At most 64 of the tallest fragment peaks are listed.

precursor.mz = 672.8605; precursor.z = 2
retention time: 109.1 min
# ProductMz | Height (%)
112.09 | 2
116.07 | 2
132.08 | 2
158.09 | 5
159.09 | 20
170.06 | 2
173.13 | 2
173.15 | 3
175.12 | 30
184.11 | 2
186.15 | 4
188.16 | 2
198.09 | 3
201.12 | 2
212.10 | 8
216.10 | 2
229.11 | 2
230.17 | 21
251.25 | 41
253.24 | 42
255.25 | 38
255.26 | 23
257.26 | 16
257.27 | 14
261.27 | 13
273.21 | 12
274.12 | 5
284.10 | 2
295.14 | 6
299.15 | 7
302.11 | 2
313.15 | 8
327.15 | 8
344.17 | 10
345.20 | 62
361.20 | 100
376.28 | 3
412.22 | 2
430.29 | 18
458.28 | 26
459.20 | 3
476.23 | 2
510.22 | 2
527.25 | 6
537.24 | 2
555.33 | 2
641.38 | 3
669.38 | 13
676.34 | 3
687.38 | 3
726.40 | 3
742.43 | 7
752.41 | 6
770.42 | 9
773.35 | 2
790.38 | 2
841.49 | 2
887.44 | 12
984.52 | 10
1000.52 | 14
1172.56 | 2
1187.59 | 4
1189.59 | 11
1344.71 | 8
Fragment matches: 175.12 is y1, 361.20 is y2, 476.23 is y3, 676.34 is y5, 790.38 is y6, 887.44 is y7, 1000.52 is y8, 345.20 is b1, 458.28 is b2, 555.33 is b3, 669.38 is b4, 770.42 is b5, 984.52 is b7, 158.09 is y1-17, 344.17 is y2-17, 459.20 is y3-17, 773.35 is y6-17, 752.41 is b5-18, 430.29 is a2, 641.38 is a4, 742.43 is a5, 1344.71 is precursor, 173.13 is internal TV-28, 184.11 is internal PN-28, 198.09 is internal NT-18, 201.12 is internal TV, 212.10 is internal PN, 216.10 is internal NT, 274.12 is internal DW-28, 295.14 is internal PNT-18, 302.11 is internal DW, 313.15 is internal PNT, 412.22 is internal PNTV, 527.25 is internal PNTVD, 112.09 is immonium R-17, 159.09 is immonium W, 230.17 is cleaved tag
Candidate: (tmt)-DLPNTVDWR (0.99)
Modified residues: a TMT 6/10/11-plex tag on the N-terminus
Mass error: +2.1 ppm
Backbone bonds with an ion: 8 of 8
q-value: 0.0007
Precursor neutral mass: 1343.706 Da
Cleavage: one end was not made by the enzyme
Stretches of unproven order: none

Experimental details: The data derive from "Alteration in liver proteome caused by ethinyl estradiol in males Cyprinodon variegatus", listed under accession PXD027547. In terms of species, the sample is from Cyprinodon variegatus. Liver proteins extracted in urea/thiourea/CHAPS by sonication, acetone precipitated, trypsin digested, TMT10-plex labelled, pooled, high-pH reversed-phase fractionated into 8 fractions; nanoLC (EASY-nLC) ESI-MS/MS on LTQ Orbitrap Elite. Conditions of this sample: run type: fraction series; material: liver; sex: male; TMT mix: 5 ethinyl estradiol 100 ng/L pools and 5 solvent control (DMSO) pools; time: 7 days exposure. Cleavage enzyme: trypsin. Data were collected on LTQ Orbitrap Elite.